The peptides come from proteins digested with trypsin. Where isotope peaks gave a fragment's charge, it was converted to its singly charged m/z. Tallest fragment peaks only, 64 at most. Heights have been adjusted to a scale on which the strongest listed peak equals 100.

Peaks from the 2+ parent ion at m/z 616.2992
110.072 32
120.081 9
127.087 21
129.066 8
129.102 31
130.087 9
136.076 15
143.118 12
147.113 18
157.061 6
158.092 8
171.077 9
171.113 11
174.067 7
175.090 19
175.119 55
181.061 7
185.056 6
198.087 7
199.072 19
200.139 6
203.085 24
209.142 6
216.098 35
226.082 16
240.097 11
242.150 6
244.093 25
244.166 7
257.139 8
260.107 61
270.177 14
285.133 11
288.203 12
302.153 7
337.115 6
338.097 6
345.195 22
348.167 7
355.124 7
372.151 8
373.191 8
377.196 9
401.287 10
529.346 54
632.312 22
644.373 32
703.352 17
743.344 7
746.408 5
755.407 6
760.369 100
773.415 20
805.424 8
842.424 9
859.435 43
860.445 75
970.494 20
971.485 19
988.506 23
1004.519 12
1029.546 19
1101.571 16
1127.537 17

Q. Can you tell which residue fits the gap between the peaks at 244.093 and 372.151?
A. The peaks are 128.058 apart, matching glutamine (Q) with residue mass 128.059.

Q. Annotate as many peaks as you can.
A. {"860.445": "y8", "175.119": "y1", "529.346": "y5", "216.098": "a2", "644.373": "y6", "244.093": "b2", "988.506": "y9", "970.494": "y9-18", "773.415": "y7", "971.485": "y9-17", "226.082": "b2-18", "288.203": "y2", "401.287": "y3", "372.151": "b3", "158.092": "y1-17", "355.124": "b3-17", "242.150": "int. GAL", "755.407": "y7-18"}

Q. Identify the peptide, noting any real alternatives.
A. NEQSEN[Deamidated]GALLR (near certain)

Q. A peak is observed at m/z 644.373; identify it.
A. The m/z 644.373 peak is y6, meaning the last 6 residues (NGALLR), charge 1+.

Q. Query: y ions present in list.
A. y1, y2, y3, y5, y6, y7, y8 and y9.

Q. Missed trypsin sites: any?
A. Count: 0.